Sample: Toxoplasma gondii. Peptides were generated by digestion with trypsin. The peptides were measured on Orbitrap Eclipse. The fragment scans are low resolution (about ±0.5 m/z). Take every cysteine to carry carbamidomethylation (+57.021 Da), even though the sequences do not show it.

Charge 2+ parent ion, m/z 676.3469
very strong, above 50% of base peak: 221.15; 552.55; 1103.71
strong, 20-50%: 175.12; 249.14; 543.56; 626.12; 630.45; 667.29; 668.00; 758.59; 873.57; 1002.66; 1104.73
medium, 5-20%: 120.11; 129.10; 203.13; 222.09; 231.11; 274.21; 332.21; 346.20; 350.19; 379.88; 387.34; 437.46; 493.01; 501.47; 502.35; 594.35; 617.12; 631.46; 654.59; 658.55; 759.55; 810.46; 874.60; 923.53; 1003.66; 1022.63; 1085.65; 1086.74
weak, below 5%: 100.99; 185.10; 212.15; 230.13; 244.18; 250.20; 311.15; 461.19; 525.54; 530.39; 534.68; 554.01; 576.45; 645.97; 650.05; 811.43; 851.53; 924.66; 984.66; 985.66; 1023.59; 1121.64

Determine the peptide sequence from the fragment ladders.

The precursor's neutral mass is 1350.679 Da, given m/z 676.3469 and charge 2+.

y series read C-terminus first; origin at water plus a proton (19.018):
y1 175.12: +156.10 = R
y2 274.21: +99.09 = V
y3 387.34: +113.13 = L/I
y4 501.47: +114.13 = N
y5 630.45: +128.98 = E
y6 758.59: +128.14 = K/Q
y7 873.57: +114.98 = D
y8 1002.66: +129.09 = E
y9 1103.71: +101.05 = T
Last y -> MH+ (whole peptide): 247.98 = possibly F + T, or M(+15.99) + T (order not shown)

Start at 1.007 (a proton) and follow the b series from the N-terminus:
b2 249.14: +248.13 = possibly F + T, or M(+15.99) + T (order not shown)
b3 350.19: +101.05 = T
b5 594.35: +244.16 = possibly D + E, or F + P, or L/I + M, or M(+15.99) + P (order not shown)
b7 851.53: +257.18 = possibly A + W, or C(+57.02) + P, or E + K/Q, or R + T (order not shown)

Reading, N- to C-terminus: [248.13]TED(K/Q)ENLVR (unresolved stretches are given as masses). Any L could be I.

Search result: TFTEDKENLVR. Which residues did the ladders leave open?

248.13: TF, 248.116 by calculation
Total: 1350.678 Da calculated, 1350.679 Da from the precursor.

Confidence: 0.99
Peak assignments:
120.11,imm F
175.12,y1
221.15,a2
231.11,b2-H2O
249.14,b2
274.21,y2
332.21,b3-H2O
350.19,b3
379.88,y6++
387.34,y3
437.46,y7++
461.19,b4-H2O
493.01,y8-H2O++
501.47,y4
502.35,y4 isotope
543.56,y9-H2O++
552.55,y9++
576.45,b5-H2O
594.35,b5
617.12,y10-H2O++
626.12,y10++
630.45,y5
631.46,y5 isotope
667.29,parent-H2O++
758.59,y6
759.55,y6 isotope
851.53,b7
873.57,y7
874.60,y7 isotope
984.66,y8-H2O
1002.66,y8
1003.66,y8 isotope
1085.65,y9-H2O
1086.74,y9-NH3
1103.71,y9
1104.73,y9 isotope